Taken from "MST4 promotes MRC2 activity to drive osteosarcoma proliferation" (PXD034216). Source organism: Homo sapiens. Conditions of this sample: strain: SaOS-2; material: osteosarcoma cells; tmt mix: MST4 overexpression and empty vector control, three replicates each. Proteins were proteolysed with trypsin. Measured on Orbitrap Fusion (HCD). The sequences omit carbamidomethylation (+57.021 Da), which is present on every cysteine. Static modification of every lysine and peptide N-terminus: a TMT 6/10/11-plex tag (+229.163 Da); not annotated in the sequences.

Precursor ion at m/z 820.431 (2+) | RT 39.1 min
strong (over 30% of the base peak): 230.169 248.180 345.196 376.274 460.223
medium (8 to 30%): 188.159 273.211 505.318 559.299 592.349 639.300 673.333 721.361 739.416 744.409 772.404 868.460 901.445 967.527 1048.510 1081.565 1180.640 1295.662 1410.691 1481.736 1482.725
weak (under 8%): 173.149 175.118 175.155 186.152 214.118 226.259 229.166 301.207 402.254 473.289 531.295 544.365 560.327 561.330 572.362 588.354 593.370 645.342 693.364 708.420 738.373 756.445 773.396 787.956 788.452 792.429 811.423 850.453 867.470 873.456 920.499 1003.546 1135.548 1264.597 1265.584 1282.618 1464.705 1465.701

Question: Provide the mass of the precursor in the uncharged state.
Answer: The value is 1638.847 Da, the product of (m/z − 1.00728) and 2.

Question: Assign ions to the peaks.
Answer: 376.27 [y1 +K]; 505.32 [y2 +E]; 592.35 [y3 +S]; 739.42 [y4 +F]; 868.46 [y5 +E]; 967.53 [y6 +V]; 1081.57 [y7 +N]; 1180.64 [y8 +V]; 1295.66 [y9 +D]; 345.20 [b1 +N(+0.98)]; 460.22 [b2 +D]; 673.33 [b4 +VN]; 772.40 [b5 +V]; 901.45 [b6 +E]; 1048.51 [b7 +F]; 1135.55 [b8 +S]; 1264.60 [b9 +E]; 850.45 [y5-H2O]; 531.30 [a3]; 645.34 [a4]; 744.41 [a5]; 811.42 [p-H2O 2+]; 214.12 [VN internal]; 230.17 [intact tag]

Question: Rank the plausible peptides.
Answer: N(+0.98)DVNVEFSEK
How sure: confident, 99%